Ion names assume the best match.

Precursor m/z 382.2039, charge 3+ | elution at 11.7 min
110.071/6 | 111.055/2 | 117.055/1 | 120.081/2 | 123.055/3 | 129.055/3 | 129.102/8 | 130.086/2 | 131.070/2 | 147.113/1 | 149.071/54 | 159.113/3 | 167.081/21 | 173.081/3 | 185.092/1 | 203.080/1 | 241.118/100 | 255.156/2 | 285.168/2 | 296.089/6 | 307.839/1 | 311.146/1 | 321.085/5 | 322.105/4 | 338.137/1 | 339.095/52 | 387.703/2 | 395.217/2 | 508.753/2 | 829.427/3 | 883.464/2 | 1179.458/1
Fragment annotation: 147.113 (y1), 285.168 (b2), 387.703 (b6++), 129.102 (y1-H2O), 130.086 (y1-NH3), 110.071 (imm(H)), 120.081 (imm(F))
Proposed peptide: RQFEGRHSK
Confidence: 90%
PTMs: none
Molecular formula: C48H77N19O14
Precursor mass error: +0.1 ppm
Intensity explained: 7%
Bond coverage: 3 of 8
Source protein: Pre-mRNA-processing-splicing factor 8 (PRPF8, Q6P2Q9)
Location: 658-666
Species: Homo sapiens
Neutral mass: 1143.590 Da

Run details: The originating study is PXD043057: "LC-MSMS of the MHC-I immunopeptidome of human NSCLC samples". The sample originates from Homo sapiens. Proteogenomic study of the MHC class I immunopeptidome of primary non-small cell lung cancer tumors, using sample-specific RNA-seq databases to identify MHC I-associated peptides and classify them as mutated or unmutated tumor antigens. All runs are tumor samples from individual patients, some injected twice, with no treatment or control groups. Experimental condition: material: lung tumor tissue; clinical group: non-small cell lung carcinoma; extract: MHC class I immunoprecipitation (W6/32), eluted peptides. No enzymatic digestion preceded the measurement of these peptides. Instrument of acquisition: orbitrap.